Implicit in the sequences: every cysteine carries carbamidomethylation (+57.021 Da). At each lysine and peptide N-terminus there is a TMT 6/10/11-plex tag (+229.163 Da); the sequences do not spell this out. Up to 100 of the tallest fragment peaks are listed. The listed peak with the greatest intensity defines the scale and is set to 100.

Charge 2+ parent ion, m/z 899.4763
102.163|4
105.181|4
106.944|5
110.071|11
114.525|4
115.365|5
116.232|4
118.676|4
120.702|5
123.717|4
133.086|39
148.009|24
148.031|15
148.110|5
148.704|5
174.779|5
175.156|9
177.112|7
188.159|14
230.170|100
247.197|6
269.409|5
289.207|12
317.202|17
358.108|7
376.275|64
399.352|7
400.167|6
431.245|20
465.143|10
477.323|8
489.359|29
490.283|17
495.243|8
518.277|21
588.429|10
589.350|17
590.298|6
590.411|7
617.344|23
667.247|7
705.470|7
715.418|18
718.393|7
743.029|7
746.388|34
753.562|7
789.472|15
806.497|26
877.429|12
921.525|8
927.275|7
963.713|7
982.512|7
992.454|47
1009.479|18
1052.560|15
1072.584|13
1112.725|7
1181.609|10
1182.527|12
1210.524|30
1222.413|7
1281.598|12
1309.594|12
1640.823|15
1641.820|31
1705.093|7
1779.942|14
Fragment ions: 230.17 [cleaved tag], 289.21 [a1], 317.20 [b1], 376.28 [y1], 431.25 [b2], 465.14 [int MDW[+31.9898]], 489.36 [y2], 490.28 [a3], 518.28 [b3], 588.43 [y3], 589.35 [a4], 617.34 [b4], 718.39 [a5], 746.39 [b5], 789.47 [y4-NH3], 806.50 [y4], 877.43 [b6], 921.53 [y5], 992.45 [b7], 1052.56 [y6], 1181.61 [y7], 1182.53 [a8], 1210.52 [b8], 1281.60 [a9], 1309.59 [b9]
Candidate sequences:
- SNSVEMDW[+31.9898]VLK [90%]
Mods: dioxidation on W8
Molecular formula: C73[13C]8H130N16[15N]2O25S
Theoretical neutral mass: 1796.9384 Da
Error: -0.2 ppm
Intensity explained: 59%
From protein: Heterogeneous nuclear ribonucleoprotein H2 (Hnrnph2, P70333)
Residues: 88-98
Observed mass: 1796.938 Da
Order not shown by the fragments: none

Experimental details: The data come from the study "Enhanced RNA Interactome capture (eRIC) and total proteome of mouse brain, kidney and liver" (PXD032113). The sample is from Mus musculus. Experimental condition: strain: C57BL/6J; genotype: wild type. Digestion was done with trypsin. Instrument of acquisition: Orbitrap Fusion Lumos.